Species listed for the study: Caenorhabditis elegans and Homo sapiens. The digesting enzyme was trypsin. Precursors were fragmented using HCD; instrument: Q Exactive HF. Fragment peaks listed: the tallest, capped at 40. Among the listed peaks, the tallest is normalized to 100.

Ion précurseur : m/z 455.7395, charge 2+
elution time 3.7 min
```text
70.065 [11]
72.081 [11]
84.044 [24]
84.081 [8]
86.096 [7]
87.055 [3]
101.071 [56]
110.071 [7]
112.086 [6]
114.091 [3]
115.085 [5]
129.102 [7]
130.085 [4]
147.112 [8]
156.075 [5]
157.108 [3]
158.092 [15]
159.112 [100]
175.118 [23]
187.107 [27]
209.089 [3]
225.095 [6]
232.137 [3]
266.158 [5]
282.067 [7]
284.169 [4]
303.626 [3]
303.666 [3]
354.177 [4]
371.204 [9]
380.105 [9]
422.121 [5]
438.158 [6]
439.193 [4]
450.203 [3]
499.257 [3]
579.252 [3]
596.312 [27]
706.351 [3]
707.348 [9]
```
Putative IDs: {"SVQPQSHK": 0.99}
Calculated monoisotopic mass: 909.4668 Da; Precursor mass error: -2.6 ppm; Explained intensity: 74%; Bond coverage: 6 of 7; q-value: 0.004; Protein: La-related protein 1 (LARP1, Q6PKG0); Residues: 186-193; Taxon: Homo sapiens; Order not fixed by the main ion series: S1-V2
Peak labels:
70.065 → imm. P
72.081 → imm. V
84.044 → imm. Q-NH3
84.081 → imm. K-NH3
101.071 → imm. Q
110.071 → imm. H
129.102 → y1-H2O
130.085 → y1-NH3
147.112 → y1
159.112 → a2
187.107 → b2
225.095 → internal SH
266.158 → y2-H2O
284.169 → y2
354.177 → y3-NH3
371.204 → y3
499.257 → y4
596.312 → y5
706.351 → y6-H2O
707.348 → y6-NH3